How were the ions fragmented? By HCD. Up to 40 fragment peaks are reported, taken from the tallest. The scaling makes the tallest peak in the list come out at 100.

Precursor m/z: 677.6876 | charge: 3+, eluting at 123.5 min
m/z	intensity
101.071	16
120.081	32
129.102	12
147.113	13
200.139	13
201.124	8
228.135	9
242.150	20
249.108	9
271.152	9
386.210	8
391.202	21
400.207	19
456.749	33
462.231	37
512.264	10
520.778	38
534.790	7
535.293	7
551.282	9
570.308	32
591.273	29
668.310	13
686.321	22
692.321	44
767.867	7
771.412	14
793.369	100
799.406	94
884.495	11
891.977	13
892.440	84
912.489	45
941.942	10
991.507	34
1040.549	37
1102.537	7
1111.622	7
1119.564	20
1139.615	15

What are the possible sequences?
NRPSSGSLIQVVTTEGRTE
P(correct): 99%
Competing matches: none in contention

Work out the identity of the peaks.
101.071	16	Q immonium
120.081	32	unassigned
129.102	12	unassigned
147.113	13	unassigned
200.139	13	QV-CO internal
201.124	8	SL internal
228.135	9	QV internal
242.150	20	IQ internal
249.108	9	y2
271.152	9	b2
386.210	8	unassigned
391.202	21	b8-H2O^2
400.207	19	b8^2
456.749	33	b9^2
462.231	37	y4
512.264	10	b10-NH3^2
520.778	38	b10^2
534.790	7	unassigned
535.293	7	unassigned
551.282	9	y10-H2O^2
570.308	32	b11^2
591.273	29	y5
668.310	13	b7-H2O
686.321	22	b7
692.321	44	y6
767.867	7	unassigned
771.412	14	a8
793.369	100	y7
799.406	94	b8
884.495	11	a9
891.977	13	b17^2
892.440	84	y8
912.489	45	b9
941.942	10	unassigned
991.507	34	y9
1040.549	37	b10
1102.537	7	y10-NH3
1111.622	7	a11
1119.564	20	y10
1139.615	15	b11

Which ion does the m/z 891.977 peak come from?
m/z 891.977: b17^2, the first 17 residues (NRPSSGSLIQVVTTEGR), charge 2+.

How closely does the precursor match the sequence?
Against the calculated m/z of 677.6870, the error is +0.8 ppm.

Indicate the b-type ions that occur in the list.
b2, b7, b8, b9, b10, b11 and b17.